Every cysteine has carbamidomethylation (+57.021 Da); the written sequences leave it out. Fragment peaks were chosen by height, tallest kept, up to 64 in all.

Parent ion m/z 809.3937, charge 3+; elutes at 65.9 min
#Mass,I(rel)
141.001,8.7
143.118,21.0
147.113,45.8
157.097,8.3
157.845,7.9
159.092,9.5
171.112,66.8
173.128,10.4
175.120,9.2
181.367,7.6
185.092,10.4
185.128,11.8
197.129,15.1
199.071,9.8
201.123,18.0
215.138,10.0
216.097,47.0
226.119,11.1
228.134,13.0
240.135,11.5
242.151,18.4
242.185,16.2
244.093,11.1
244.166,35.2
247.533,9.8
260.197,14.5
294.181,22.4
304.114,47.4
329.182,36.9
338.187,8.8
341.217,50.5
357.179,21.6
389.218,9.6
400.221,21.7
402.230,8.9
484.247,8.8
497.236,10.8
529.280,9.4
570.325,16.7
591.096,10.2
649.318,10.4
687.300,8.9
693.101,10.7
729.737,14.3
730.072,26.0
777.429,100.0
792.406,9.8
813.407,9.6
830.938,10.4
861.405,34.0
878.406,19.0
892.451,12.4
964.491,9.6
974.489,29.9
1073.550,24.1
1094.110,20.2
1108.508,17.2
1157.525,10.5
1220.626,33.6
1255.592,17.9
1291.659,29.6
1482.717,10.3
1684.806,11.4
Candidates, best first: {"IGADGTQVAMVQFTDDPRTEFK": "99%"}
Intensity explained: 38%
Protein match: Collagen alpha-1(XIV) chain (COL14A1, E1BA17)
Position in protein: 1074-1095
Peak annotations: y6 at 777.429 | b2 at 171.112 | y1 at 147.113 | a4 at 329.182 | y2 at 294.181 | internal-TQVA at 400.221 | b4 at 357.179 | a2 at 143.118 | b3 at 242.151 | y10 at 1255.592 | y9 at 1108.508 | y7 at 892.451 | y14 at 1684.806 | internal-GAD at 244.093 | b6-H2O at 497.236 | y12 at 1482.717 | b9 at 813.407 | y6^2 at 389.218

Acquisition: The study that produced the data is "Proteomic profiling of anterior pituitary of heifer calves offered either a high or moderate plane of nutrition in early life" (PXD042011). The sample material stems from Bos taurus. The sample: material: anterior pituitary; time: 21 weeks of age. Digest: trypsin. The instrument was Q Exactive HF, and the fragmentation method was HCD.